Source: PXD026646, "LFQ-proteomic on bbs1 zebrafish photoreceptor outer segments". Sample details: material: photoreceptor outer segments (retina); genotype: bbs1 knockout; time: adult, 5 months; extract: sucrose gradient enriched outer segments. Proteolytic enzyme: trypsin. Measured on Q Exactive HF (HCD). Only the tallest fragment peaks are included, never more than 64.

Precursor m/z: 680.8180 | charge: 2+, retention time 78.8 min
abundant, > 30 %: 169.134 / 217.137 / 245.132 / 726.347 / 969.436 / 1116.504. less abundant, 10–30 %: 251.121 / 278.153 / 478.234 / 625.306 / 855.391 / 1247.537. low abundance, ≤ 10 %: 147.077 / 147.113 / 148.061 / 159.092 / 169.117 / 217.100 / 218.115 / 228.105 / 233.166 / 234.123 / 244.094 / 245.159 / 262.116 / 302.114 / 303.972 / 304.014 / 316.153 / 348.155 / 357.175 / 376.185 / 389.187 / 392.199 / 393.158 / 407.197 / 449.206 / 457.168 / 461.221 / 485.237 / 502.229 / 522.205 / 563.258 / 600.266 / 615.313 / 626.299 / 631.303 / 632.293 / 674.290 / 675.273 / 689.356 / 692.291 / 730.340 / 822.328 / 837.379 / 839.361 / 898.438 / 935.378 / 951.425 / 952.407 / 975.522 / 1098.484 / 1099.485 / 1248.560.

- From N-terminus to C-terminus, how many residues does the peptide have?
  A total of 11 residues.

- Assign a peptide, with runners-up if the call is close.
  IMFNETFAEMK
Estimated confidence: firm, 99%

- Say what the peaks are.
  y1: 147.11
y2: 278.15
y3: 407.20
y4: 478.23
y5: 625.31
y6: 726.35
y7: 855.39
y8: 969.44
y9: 1116.50
y10: 1247.54
b2: 245.13
b3: 392.20
y3-H2O: 389.19
y7-H2O: 837.38
y8-H2O: 951.43
y8-NH3: 952.41
y9-H2O: 1098.48
y9-NH3: 1099.49
a2: 217.14
int. FN-CO: 234.12
int. NE: 244.09
int. FN: 262.12
int. FAE: 348.16
int. MFN: 393.16
int. ETFA: 449.21
int. MFNE: 522.21

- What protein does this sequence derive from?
  Cytochrome c oxidase subunit 4 (cox4i2, Q6PBL1), residues 93 to 103.

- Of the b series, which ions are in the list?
  b2 and b3.

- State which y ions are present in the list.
  y1, y2, y3, y4, y5, y6, y7, y8, y9 and y10.